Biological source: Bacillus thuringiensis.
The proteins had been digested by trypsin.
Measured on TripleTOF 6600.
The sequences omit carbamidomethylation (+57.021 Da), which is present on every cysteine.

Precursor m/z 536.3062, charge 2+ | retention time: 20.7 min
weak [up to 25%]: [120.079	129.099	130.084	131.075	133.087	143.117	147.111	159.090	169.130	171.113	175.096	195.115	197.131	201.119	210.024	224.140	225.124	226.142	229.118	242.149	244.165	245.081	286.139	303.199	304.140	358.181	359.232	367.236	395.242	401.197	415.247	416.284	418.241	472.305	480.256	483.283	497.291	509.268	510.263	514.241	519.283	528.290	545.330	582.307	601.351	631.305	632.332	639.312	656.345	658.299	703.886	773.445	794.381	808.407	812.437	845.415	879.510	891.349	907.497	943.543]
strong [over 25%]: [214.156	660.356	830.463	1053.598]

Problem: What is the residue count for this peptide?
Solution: 10 amino acid residues.

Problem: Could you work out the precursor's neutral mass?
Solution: 1070.598 Da, the result of (m/z minus 1.00728) times 2.

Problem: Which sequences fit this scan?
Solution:
1) QLGLDELGVK [confident]

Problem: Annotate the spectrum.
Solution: y1 = 147.11, y3 = 303.20, y4 = 416.28, y5 = 545.33, y6 = 660.36, y7 = 773.45, y8 = 830.46, y9 = 943.54, b2 = 242.15, y1-NH3 = 130.08, y8-H2O = 812.44, b2-H2O = 224.14, b2-NH3 = 225.12, b5-H2O = 509.27, b5-NH3 = 510.26, b8-H2O = 808.41, b9-H2O = 907.50, a2 = 214.16, internal-LG-CO = 143.12, internal-LG = 171.11, internal-LD = 229.12, internal-GLD = 286.14

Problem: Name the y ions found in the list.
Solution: y1, y3, y4, y5, y6, y7, y8 and y9.